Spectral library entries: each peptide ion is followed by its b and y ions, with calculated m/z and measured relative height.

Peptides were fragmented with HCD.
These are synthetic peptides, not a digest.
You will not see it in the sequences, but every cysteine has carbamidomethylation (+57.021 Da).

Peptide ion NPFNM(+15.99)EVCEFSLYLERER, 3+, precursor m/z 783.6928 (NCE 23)
212.1030,18 <b2>
359.1714,27 <b3>
751.3588,55 <y11²⁺>
800.8931,36 <y12²⁺>
865.4143,45 <y13²⁺>
938.9320,45 <y14²⁺>
995.9535,100 <y15²⁺>
1069.4877,36 <y16²⁺>

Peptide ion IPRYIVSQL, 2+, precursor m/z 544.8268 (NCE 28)
132.1019,14 <y1>
211.1441,1 <b2>
260.1605,13 <y2>
322.2000,4 <b5²⁺>
347.1925,11 <y3>
367.2452,3 <b3>
371.7342,9 <b6²⁺>
415.2502,6 <b7²⁺>
446.2609,2 <y4>
479.2794,9 <b8²⁺>
488.2847,3 <y8²⁺>
530.3085,7 <b4>
643.3926,36 <b5>
742.4610,100 <b6>
829.4930,46 <b7>
878.5094,4 <y7>
957.5516,37 <b8>
975.5622,17 <y8>

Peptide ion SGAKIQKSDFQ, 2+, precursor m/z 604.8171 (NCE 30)
145.0608,15 <b2>
147.0764,100 <y1>
216.0979,11 <b3>
294.1448,33 <y2>
344.1928,15 <b4>
457.2769,34 <b5>
458.2484,11 <b9²⁺>
497.2718,18 <y8²⁺>
531.7825,19 <b10²⁺>
532.7904,11 <y9²⁺>
585.3355,22 <b6>
624.2988,22 <y5>
713.4304,6 <b7>
752.3574,31 <y6>
865.4414,34 <y7>
915.4894,20 <b9>
993.5364,5 <y8>
1062.5579,21 <b10>

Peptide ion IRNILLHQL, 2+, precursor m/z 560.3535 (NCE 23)
132.1019,2 <y1>
260.1605,18 <y2>
270.1924,1 <b2>
397.2194,21 <y3>
430.7769,22 <b7²⁺>
494.8062,100 <b8²⁺>
497.3195,2 <b4>
503.8115,22 <y8²⁺>
510.3035,8 <y4>
610.4035,10 <b5>
623.3875,3 <y5>
723.4875,31 <b6>
850.5145,2 <y7>
860.5465,43 <b7>

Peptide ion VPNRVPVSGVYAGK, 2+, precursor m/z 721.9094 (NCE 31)
147.1128,36 <y1>
197.1284,3 <b2>
204.1343,100 <y2>
275.1714,73 <y3>
438.2347,64 <y4>
439.2425,5 <y9²⁺>
453.7614,33 <b9²⁺>
467.2725,20 <b4>
503.2956,33 <b10²⁺>
537.3031,5 <y5>
566.3409,25 <b5>
584.8273,19 <b11²⁺>
594.3246,11 <y6>
620.3458,5 <b12²⁺>
623.8488,3 <y12²⁺>
648.8566,3 <b13²⁺>
663.3937,5 <b6>
672.3751,66 <y13²⁺>
681.3566,16 <y7>
762.4621,23 <b7>
849.4941,12 <b8>
877.4778,36 <y9>
906.5156,50 <b9>
976.5462,4 <y10>
1005.5840,100 <b10>
1168.6473,47 <b11>
1239.6844,59 <b12>
1246.6902,4 <y12>
1296.7059,29 <b13>

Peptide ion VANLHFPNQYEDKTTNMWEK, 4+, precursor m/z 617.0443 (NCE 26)
147.1128,6 <y1>
171.1128,22 <b2>
276.1554,5 <y2>
285.1557,1 <b3>
447.2350,3 <b8²⁺>
462.2347,4 <y3>
482.2186,3 <y11³⁺>
511.2643,8 <b9²⁺>
519.2579,5 <y8²⁺>
535.2987,4 <b5>
576.7713,8 <y9²⁺>
593.2752,3 <y4>
595.2700,10 <y14³⁺>
641.2926,14 <y10²⁺>
644.2928,3 <y15³⁺>
682.3671,8 <b6>
689.9791,16 <y16³⁺>
707.3181,3 <y5>
722.8243,30 <y11²⁺>
727.6738,9 <y17³⁺>
765.6882,78 <y18³⁺>
786.8536,7 <y12²⁺>
789.3672,100 <y19³⁺>
808.3658,6 <y6>
843.8751,5 <y13²⁺>
892.4014,18 <y14²⁺>
909.4135,8 <y7>
965.9356,15 <y15²⁺>
1021.5214,4 <b9>
1034.4651,6 <y16²⁺>
1281.5780,1 <y10>